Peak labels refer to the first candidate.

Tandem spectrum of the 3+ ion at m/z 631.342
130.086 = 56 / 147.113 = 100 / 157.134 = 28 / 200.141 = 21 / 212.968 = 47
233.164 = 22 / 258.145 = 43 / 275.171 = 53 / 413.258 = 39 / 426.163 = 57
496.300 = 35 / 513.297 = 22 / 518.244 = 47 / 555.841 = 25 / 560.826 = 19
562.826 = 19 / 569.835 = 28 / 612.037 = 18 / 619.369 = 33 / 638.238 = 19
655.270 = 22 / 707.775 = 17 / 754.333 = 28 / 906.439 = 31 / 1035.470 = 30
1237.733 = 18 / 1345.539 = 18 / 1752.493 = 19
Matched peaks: 130.086 y1-NH3, 147.113 y1, 258.145 y2-NH3, 275.171 y2, 426.163 y3, 496.300 b4, 513.297 b9++, 560.826 b10-H2O++, 569.835 b10++, 619.369 b11++, 638.238 y5-NH3, 655.270 y5, 754.333 y6, 1237.733 b11
Best hit: RPNKPLFTALVTQC[Trioxidation]QK
Probability: 0.40
Measured neutral mass: 1891.004 Da

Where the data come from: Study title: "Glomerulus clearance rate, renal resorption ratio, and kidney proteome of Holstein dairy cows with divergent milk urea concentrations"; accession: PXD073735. The analysed material came from Bos taurus. The study asks why Holstein dairy cows with high milk urea concentrations have lower renal clearance of urea, uric acid and creatinine. It compares renal clearance and the kidney cortex and medulla proteome of 9 high-milk-urea cows with 9 low-milk-urea cows kept on the same diet. Digestion of the proteins employed trypsin. The instrument was Q Exactive HF.